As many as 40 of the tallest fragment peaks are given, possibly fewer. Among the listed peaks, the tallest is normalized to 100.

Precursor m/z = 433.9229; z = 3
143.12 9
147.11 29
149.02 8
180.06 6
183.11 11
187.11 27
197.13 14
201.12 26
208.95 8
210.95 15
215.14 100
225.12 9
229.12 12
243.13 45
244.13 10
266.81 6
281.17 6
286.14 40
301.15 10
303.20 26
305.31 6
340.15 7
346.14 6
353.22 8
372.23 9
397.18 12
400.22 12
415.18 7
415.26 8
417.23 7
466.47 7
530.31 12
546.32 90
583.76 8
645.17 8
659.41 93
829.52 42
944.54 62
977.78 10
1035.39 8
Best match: LELDGILGK(+58.01)GVK, unlikely or LELDGLLGK(+58.01)GVK, unlikely
Mass alone cannot separate the I and L versions.
Observed mass: 1298.747 Da
Matched peaks, taking the likeliest candidate: 215.14 is a(2), 659.41 is y(6), 546.32 is y(5), 944.54 is y(9), 243.13 is b(2), 829.52 is y(8), 286.14 is int. LDG, 147.11 is y(1), 201.12 is int. LD-28, 303.20 is y(3), 400.22 is int. GK(+58.01)GV, 229.12 is int. LD, 301.15 is int. GK(+58.01)G, 225.12 is b(2)-18, 415.26 is y(8)^2+, 415.18 is int. ELDG

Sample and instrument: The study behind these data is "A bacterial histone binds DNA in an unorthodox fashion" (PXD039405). Sample conditions: organism: Bdellovibrio bacteriovorus; material: cells; extract: whole cell extract; method: Q Exactive, HCD, 120 min gradient. The digestion used trypsin. Fragmented by HCD.